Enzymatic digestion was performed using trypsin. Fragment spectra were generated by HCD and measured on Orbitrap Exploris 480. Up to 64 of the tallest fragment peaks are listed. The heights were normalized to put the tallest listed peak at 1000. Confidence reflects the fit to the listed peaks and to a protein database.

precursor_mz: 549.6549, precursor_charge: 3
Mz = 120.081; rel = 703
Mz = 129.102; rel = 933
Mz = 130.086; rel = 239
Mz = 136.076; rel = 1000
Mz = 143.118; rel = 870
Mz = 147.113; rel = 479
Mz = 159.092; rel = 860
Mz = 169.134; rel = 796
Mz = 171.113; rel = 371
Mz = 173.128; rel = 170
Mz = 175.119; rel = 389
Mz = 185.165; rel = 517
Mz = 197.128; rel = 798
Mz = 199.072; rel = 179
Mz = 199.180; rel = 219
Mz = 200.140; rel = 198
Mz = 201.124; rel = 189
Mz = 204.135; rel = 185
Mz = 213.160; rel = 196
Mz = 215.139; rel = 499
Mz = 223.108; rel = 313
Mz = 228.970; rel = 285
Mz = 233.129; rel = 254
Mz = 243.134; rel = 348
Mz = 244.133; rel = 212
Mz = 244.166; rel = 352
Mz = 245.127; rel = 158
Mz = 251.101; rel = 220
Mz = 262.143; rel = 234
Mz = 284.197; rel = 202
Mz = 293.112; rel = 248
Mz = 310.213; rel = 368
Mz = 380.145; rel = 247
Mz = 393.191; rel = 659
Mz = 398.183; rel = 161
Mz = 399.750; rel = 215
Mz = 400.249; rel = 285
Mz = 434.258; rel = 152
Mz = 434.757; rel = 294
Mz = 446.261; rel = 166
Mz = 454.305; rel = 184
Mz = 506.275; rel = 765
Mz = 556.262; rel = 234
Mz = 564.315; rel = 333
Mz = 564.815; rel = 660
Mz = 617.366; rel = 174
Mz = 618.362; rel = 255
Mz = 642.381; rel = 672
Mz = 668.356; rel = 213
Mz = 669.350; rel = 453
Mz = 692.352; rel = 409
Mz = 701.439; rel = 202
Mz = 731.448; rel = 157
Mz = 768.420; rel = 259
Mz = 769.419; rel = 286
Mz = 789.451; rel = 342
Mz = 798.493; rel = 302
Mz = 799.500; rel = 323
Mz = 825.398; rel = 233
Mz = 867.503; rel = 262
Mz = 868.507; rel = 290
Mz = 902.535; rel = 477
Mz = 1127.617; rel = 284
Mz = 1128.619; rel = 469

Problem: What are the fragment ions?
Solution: {"147.113": "y(1)", "244.166": "y(2)", "454.305": "y(4)", "617.366": "y(5)", "434.258": "y(12)+++", "200.140": "b(2)", "618.362": "b(6)", "731.448": "b(7)", "129.102": "y(1)-H2O", "130.086": "y(1)-NH3", "120.081": "imm F", "136.076": "imm Y"}

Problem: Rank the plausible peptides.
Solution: KAFAISLGIEYPLPK
Confidence in the match: 0.99